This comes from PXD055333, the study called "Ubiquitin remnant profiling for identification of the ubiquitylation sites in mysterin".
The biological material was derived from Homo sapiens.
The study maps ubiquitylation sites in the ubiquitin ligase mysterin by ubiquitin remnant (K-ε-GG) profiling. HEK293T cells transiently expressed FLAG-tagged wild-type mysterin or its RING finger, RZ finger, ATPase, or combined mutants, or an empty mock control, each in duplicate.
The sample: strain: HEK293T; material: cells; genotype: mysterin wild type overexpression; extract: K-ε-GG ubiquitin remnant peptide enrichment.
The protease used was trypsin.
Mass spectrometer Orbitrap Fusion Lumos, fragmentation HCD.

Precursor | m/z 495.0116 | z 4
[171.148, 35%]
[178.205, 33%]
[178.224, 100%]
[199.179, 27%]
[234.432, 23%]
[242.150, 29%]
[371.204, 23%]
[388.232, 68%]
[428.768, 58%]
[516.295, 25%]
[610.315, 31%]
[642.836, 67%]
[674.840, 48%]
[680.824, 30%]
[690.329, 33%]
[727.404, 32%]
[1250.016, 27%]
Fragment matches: y3 +NVR (388.232) | y4 +Q (516.295) | b2 +LQ (242.150) | b9^2 (610.315) | b10^2 +E (674.840) | y3-17 (371.204)
Shortlist:
1. LQVK[GG]QNQHEELQNVR (confidence 90%)
Molecular formula: C82H137N29O28
Theoretical neutral mass: 1976.0188 Da
Intensity explained: 32%
Taxon: Homo sapiens